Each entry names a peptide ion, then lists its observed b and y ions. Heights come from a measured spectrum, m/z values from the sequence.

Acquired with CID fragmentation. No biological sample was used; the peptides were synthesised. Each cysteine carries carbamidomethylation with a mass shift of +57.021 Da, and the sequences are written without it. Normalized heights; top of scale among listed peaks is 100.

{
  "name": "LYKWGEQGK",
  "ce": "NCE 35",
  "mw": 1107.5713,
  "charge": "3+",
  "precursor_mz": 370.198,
  "peak_list": {"147.113": [1, "y1"], "166.600": [1, "y3 2+"], "203.128": [1, "b3 2+"], "204.134": [1, "y2"], "231.121": [1, "y4 2+"], "259.632": [1, "y5 2+"], "277.155": [4, "b2"], "296.168": [1, "b4 2+"], "324.679": [1, "b5 2+"], "332.193": [2, "y3"], "352.672": [1, "y6 2+"], "389.200": [1, "b6 2+"], "405.250": [1, "b3"], "416.719": [35, "y7 2+"], "453.229": [1, "b7 2+"], "461.235": [1, "y4"], "498.251": [100, "y8 2+"], "518.257": [2, "y5"], "591.329": [1, "b4"], "648.350": [1, "b5"], "704.336": [6, "y6"], "777.393": [1, "b6"], "832.431": [1, "y7"]}
}

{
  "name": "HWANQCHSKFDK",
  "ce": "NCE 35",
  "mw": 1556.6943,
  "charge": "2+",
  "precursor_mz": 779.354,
  "peak_list": {"262.140": [4, "y2"], "324.146": [37, "b2"], "395.183": [3, "b3"], "409.208": [10, "y3"], "461.216": [1, "y7 2+"], "509.226": [4, "b4"], "511.206": [1, "b8 2+"], "525.245": [1, "y8 2+"], "537.303": [5, "y4"], "575.254": [10, "b9 2+"], "582.267": [1, "y9 2+"], "624.335": [11, "y5"], "637.284": [8, "b5"], "648.788": [9, "b10 2+"], "706.302": [100, "b11 2+"], "710.825": [51, "y11 2+"], "761.394": [42, "y6"], "797.315": [7, "b6"], "921.425": [9, "y7"], "934.374": [14, "b7"], "1021.406": [8, "b8"], "1049.483": [3, "y8"], "1149.501": [14, "b9"], "1163.526": [14, "y9"], "1234.563": [57, "y10"], "1296.569": [1, "b10"], "1411.596": [2, "b11"], "1420.643": [5, "y11"]}
}

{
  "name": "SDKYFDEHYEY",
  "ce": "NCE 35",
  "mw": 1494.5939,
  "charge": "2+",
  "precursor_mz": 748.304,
  "peak_list": {"311.124": [2, "y2"], "321.150": [1, "b5 2+"], "331.161": [4, "b3"], "428.161": [1, "y6 2+"], "474.187": [5, "y3"], "494.225": [14, "b4"], "511.714": [8, "b8 2+"], "583.227": [1, "y8 2+"], "593.246": [15, "b9 2+"], "611.246": [10, "y4"], "641.293": [12, "b5"], "647.275": [27, "y9 2+"], "657.767": [100, "b10 2+"], "704.788": [2, "y10 2+"], "740.289": [12, "y5"], "756.320": [14, "b6"], "855.316": [16, "y6"], "885.362": [7, "b7"], "1002.384": [22, "y7"], "1022.421": [21, "b8"], "1165.447": [19, "y8"], "1185.485": [15, "b9"], "1293.542": [1, "y9"], "1314.527": [2, "b10"]}
}

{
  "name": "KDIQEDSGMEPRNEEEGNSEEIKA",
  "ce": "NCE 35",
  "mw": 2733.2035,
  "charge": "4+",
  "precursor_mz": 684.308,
  "peak_list": {"218.150": [16, "y2"], "243.140": [1, "b4 2+"], "244.129": [2, "b2"], "295.163": [2, "y5 2+"], "331.234": [9, "y3"], "338.679": [4, "y6 2+"], "357.213": [4, "b3"], "365.174": [1, "b6 2+"], "395.701": [3, "y7 2+"], "408.690": [3, "b7 2+"], "424.211": [6, "y8 2+"], "437.201": [3, "b8 2+"], "460.277": [8, "y4"], "485.272": [7, "b4"], "488.733": [6, "y9 2+"], "502.234": [2, "y13 3+"], "502.721": [11, "b9 2+"], "553.254": [8, "y10 2+"], "567.243": [61, "b10 2+"], "577.599": [10, "y15 3+"], "589.319": [18, "y5"], "614.314": [7, "b5"], "615.769": [10, "b11 2+"], "617.775": [13, "y11 2+"], "621.279": [10, "y16 3+"], "640.286": [59, "y17 3+"], "648.946": [29, "b17 3+"], "669.297": [9, "y18 3+"], "676.351": [41, "y6"], "707.639": [2, "y19 3+"], "715.971": [27, "b19 3+"], "729.341": [6, "b6"], "758.985": [17, "b20 3+"], "790.394": [12, "y7"], "793.340": [15, "y21 3+"], "801.374": [63, "y14 2+"], "802.000": [63, "b21 3+"], "815.362": [18, "b14 2+"], "816.373": [9, "b7"], "839.694": [100, "b22 3+"], "847.416": [16, "y8"], "865.895": [10, "y15 2+"], "869.377": [2, "y23 3+"], "873.395": [13, "b8"], "879.884": [52, "b15 2+"], "882.393": [25, "b23 3+"], "931.415": [5, "y16 2+"], "944.405": [38, "b16 2+"], "959.926": [10, "y17 2+"], "972.916": [18, "b17 2+"], "976.458": [9, "y9"], "1003.442": [5, "y18 2+"], "1004.435": [7, "b9"], "1029.937": [10, "b18 2+"], "1073.453": [7, "b19 2+"], "1105.501": [1, "y10"], "1125.477": [2, "y20 2+"], "1133.478": [7, "b10"], "1137.974": [2, "b20 2+"], "1189.506": [1, "y21 2+"], "1202.496": [30, "b21 2+"], "1230.531": [1, "b11"], "1259.038": [15, "b22 2+"]}
}

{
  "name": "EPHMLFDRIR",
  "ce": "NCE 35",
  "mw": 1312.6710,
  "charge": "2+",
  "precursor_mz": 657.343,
  "peak_list": {"227.103": [1, "b2"], "288.203": [2, "y2"], "304.647": [1, "b5 2+"], "364.162": [1, "b3"], "378.181": [1, "b6 2+"], "410.245": [1, "y6 2+"], "435.694": [1, "b7 2+"], "444.304": [23, "y3"], "475.766": [2, "y7 2+"], "495.202": [1, "b4"], "513.745": [1, "b8 2+"], "544.295": [37, "y8 2+"], "559.331": [1, "y4"], "570.287": [2, "b9 2+"], "592.821": [100, "y9 2+"], "608.286": [3, "b5"], "706.399": [1, "y5"], "755.354": [1, "b6"], "819.484": [1, "y6"], "870.381": [7, "b7"], "950.524": [2, "y7"], "1026.483": [1, "b8"], "1087.583": [1, "y8"], "1139.567": [5, "b9"], "1184.636": [1, "y9"]}
}

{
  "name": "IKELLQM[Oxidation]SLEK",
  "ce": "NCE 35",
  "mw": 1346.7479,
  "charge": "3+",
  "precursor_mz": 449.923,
  "peak_list": {"138.581": [1, "y2 2+"], "147.113": [6, "y1"], "186.118": [1, "b3 2+"], "195.123": [1, "y3 2+"], "238.639": [1, "y4 2+"], "242.186": [15, "b2"], "276.155": [15, "y2"], "299.202": [18, "b5 2+"], "312.157": [6, "y5 2+"], "363.231": [27, "b6 2+"], "371.229": [6, "b3"], "376.186": [42, "y6 2+"], "389.239": [8, "y3"], "432.728": [38, "y7 2+"], "436.749": [13, "b7 2+"], "476.271": [36, "y4"], "480.265": [1, "b8 2+"], "484.313": [24, "b4"], "489.270": [4, "y8 2+"], "536.807": [5, "b9 2+"], "553.792": [14, "y9 2+"], "597.397": [26, "b5"], "601.328": [11, "b10 2+"], "617.839": [100, "y10 2+"], "623.307": [62, "y5"], "725.456": [5, "b6"], "751.365": [31, "y6"], "864.450": [2, "y7"], "872.491": [1, "b7"], "959.523": [1, "b8"], "977.534": [1, "y8"], "1072.607": [1, "b9"], "1106.576": [1, "y9"]}
}

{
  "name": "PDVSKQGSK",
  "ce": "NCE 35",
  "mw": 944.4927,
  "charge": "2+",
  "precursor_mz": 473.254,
  "peak_list": {"147.113": [3, "y1"], "210.116": [1, "y4 2+"], "213.087": [85, "b2"], "234.145": [3, "y2"], "264.145": [1, "b5 2+"], "274.164": [3, "y5 2+"], "291.166": [10, "y3"], "312.155": [25, "b3"], "317.680": [11, "y6 2+"], "328.174": [1, "b6 2+"], "367.214": [55, "y7 2+"], "399.187": [11, "b4"], "400.201": [5, "b8 2+"], "419.225": [21, "y4"], "424.727": [54, "y8 2+"], "527.282": [10, "b5"], "547.320": [24, "y5"], "634.352": [100, "y6"], "655.341": [6, "b6"], "712.362": [4, "b7"], "733.420": [99, "y7"], "799.394": [18, "b8"], "848.447": [34, "y8"]}
}

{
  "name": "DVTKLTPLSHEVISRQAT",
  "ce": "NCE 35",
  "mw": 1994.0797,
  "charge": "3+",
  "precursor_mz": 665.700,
  "peak_list": {"191.103": [1, "y2"], "215.103": [5, "b2"], "279.168": [1, "b5 2+"], "316.150": [7, "b3"], "319.161": [3, "y3"], "338.193": [1, "y6 2+"], "378.219": [1, "b7 2+"], "387.727": [1, "y7 2+"], "444.245": [11, "b4"], "452.248": [1, "y8 2+"], "475.262": [10, "y4"], "478.277": [2, "b9 2+"], "520.778": [31, "y9 2+"], "546.806": [34, "b10 2+"], "557.329": [20, "b5"], "562.294": [42, "y5"], "564.294": [19, "y10 2+"], "611.327": [76, "b11 2+"], "620.836": [33, "y11 2+"], "658.377": [8, "b6"], "669.362": [20, "y12 2+"], "675.378": [67, "y6"], "717.404": [27, "b13 2+"], "719.886": [62, "y13 2+"], "755.430": [2, "b7"], "760.920": [10, "b14 2+"], "774.447": [88, "y7"], "776.428": [100, "y14 2+"], "838.970": [24, "b15 2+"], "840.476": [53, "y15 2+"], "868.514": [12, "b8"], "890.999": [84, "y16 2+"], "903.489": [71, "y8"], "938.518": [31, "b17 2+"], "940.534": [2, "y17 2+"], "955.546": [18, "b9"], "1040.548": [6, "y9"], "1092.605": [2, "b10"], "1127.580": [5, "y10"], "1221.647": [1, "b11"], "1240.664": [1, "y11"], "1320.716": [1, "b12"], "1337.717": [1, "y12"], "1433.800": [1, "b13"], "1438.765": [1, "y13"]}
}